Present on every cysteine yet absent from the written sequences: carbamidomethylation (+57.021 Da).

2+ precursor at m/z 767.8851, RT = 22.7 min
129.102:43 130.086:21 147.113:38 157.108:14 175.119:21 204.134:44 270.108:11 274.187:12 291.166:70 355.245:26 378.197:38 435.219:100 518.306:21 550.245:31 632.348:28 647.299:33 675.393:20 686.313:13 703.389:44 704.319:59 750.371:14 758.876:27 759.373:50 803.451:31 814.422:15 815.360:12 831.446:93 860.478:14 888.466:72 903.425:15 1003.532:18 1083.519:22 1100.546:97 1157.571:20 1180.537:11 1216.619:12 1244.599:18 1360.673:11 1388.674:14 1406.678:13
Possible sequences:
- RVVYNAQGPN(deam)GSSGK - 99%
Modified residues: deamidation on N10
Molecular formula: C64H103N21O23
Calculated mass: 1533.7536 Da
Mass error: +1.4 ppm
Share of listed intensity explained: 86%
Bond coverage: 12 of 14
From protein: Ras-related protein Rab-27B (RAB27B, O00194)
Residues: 50-64
Measured neutral mass: 1533.756 Da
Residues the ladder does not order: R1-V3
Fragment matches:
147.113,y1
204.134,y2
291.166,y3
378.197,y4
435.219,y5
550.245,y6
647.299,y7
704.319,y8
355.245,b3
518.306,b4
632.348,b5
703.389,b6
831.446,b7
888.466,b8
1100.546,b10
1157.571,b11
1244.599,b12
129.102,y1-H2O
130.086,y1-NH3
686.313,y8-H2O
814.422,b7-NH3
1083.519,b10-NH3
675.393,a6
803.451,a7
758.876,p-H2O^2
759.373,p-NH3^2
270.108,GPN(deam) internal

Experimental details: The sample was sourced from Homo sapiens. The sample: clinical group: histologically normal; time: adult; material: platelets; extract: SDS-PAGE gel protein fractionation; method: gel fractionation, LTQ Orbitrap Elite; fraction: 18. The protein sample was treated with trypsin for digestion. Peptides were fragmented with HCD.